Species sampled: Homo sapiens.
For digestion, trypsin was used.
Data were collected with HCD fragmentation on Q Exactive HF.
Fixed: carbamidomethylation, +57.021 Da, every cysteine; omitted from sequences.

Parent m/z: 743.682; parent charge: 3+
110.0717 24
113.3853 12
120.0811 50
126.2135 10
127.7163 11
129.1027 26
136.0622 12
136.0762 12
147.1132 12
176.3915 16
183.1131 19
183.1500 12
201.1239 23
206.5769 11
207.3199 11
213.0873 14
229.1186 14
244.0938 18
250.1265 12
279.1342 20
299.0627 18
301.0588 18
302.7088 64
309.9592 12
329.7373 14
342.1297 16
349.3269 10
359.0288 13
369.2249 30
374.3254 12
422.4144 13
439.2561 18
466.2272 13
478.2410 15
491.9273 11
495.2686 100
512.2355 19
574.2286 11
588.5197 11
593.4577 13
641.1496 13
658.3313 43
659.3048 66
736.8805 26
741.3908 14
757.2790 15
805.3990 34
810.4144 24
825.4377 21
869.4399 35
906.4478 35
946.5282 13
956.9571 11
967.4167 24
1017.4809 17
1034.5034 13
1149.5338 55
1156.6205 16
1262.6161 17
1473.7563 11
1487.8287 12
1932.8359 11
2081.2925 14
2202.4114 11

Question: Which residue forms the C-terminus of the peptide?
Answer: K, lysine.

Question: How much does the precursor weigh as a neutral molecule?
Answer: 2228.024 Da, the result of (m/z minus 1.00728) times 3.

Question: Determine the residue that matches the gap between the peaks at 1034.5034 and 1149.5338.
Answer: Observed difference: 115.0304. Matching residue: aspartate (D). Residue mass: 115.0269.

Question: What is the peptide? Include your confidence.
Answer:
1) LGT[Phospho]EEFPLIDQTFYPNHK, probability 99%

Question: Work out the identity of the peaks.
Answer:
- 110.0717: imm H
- 120.0811: imm F
- 129.1027: y1-H2O
- 136.0762: imm Y
- 147.1132: y1
- 201.1239: internal ID-CO
- 229.1186: internal ID
- 244.0938: internal DQ
- 439.2561: internal PLID
- 478.2410: y4-NH3
- 495.2686: y4
- 512.2355: b5-H3PO4
- 658.3313: y5
- 659.3048: b6-H3PO4
- 736.8805: y12 2+
- 757.2790: b6
- 805.3990: y6
- 810.4144: y13 2+
- 869.4399: b8-H3PO4
- 906.4478: y7
- 967.4167: b8
- 1017.4809: y8-NH3
- 1034.5034: y8
- 1149.5338: y9
- 1262.6161: y10

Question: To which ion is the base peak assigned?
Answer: The signal at m/z 495.2686 corresponds to y4, namely the last 4 residues (PNHK), charge 1+.

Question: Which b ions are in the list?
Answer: b6 and b8.

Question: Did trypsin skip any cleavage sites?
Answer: No missed sites.

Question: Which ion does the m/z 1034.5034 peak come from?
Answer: At m/z 1034.5034: y8, corresponding to the last 8 residues (QTFYPNHK), charge 1+.